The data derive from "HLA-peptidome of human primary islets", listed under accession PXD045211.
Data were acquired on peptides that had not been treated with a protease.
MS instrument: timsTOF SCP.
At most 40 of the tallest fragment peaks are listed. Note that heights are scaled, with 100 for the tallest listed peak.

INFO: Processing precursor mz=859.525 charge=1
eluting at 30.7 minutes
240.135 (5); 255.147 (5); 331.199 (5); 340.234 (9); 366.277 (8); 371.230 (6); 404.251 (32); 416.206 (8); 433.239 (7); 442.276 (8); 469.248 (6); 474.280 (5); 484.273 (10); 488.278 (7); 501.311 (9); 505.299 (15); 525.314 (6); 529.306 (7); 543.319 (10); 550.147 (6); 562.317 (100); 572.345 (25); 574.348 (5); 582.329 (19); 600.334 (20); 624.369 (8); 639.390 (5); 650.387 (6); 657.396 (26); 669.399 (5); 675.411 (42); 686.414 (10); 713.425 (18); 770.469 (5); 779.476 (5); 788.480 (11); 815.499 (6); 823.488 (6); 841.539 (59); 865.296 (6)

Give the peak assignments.
562.317 = y6, 841.539 = precursor-H2O, 675.411 = y7, 404.251 = y4, 657.396 = y7-H2O, 572.345 = a7, 600.334 = b7, 582.329 = b7-H2O, 713.425 = b8, 505.299 = y5, 788.480 = y8, 543.319 = b6, 488.278 = y5-NH3, 525.314 = b6-H2O, 770.469 = y8-H2O

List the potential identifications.
#1 ALLGTSGLK, 99%

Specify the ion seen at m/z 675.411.
m/z 675.411 represents y7, namely the last 7 residues (LGTSGLK), charge 1+.

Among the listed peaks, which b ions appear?
b6, b7 and b8.

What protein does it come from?
Death-associated protein kinase 3 (DAPK3, O43293), residues 402 to 410.

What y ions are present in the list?
y4, y5, y6, y7 and y8.